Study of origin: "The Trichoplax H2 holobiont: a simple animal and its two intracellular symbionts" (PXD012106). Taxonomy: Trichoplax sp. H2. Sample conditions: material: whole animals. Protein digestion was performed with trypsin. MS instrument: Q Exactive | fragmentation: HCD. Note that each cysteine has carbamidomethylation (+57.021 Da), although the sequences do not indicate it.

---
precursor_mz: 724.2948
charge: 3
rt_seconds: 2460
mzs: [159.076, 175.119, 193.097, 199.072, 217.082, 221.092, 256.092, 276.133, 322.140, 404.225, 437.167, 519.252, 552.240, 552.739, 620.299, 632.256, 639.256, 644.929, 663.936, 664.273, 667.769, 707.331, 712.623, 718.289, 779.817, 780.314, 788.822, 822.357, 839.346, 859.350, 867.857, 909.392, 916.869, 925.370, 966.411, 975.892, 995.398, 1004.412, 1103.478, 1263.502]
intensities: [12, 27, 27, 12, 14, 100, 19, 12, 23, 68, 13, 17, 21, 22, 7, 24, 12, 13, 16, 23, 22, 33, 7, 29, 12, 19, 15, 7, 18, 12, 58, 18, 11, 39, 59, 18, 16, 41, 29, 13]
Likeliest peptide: YGTDGTQNACHGSDSTDSAAR, 0.99
Modified residues: only the fixed ones | Molecular formula: C83H127N29O38S | Calculated monoisotopic mass: 2169.8618 Da | Error: +0.4 ppm | Bonds covered: 17 of 20 | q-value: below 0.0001 | Order taken from the database: Q7-N8, S18-A20
Fragment matches: {"159.076": "GT internal", "175.119": "y1", "193.097": "a2", "199.072": "TD-H2O internal", "217.082": "TD internal", "221.092": "b2", "322.140": "b3", "404.225": "y4", "437.167": "b4", "519.252": "y5", "552.240": "y11++", "552.739": "y11++ isotope", "620.299": "y6", "632.256": "y12++", "667.769": "y13++", "707.331": "y7", "718.289": "precursor-H2O+++", "779.817": "y15-H2O++", "780.314": "y15-NH3++", "788.822": "y15++", "822.357": "y8", "839.346": "y16++", "859.350": "y17-NH3++", "867.857": "y17++", "909.392": "y9", "925.370": "y18++", "966.411": "y10", "975.892": "y19++", "995.398": "y20-H2O++", "1004.412": "y20++", "1103.478": "y11", "1263.502": "y12"}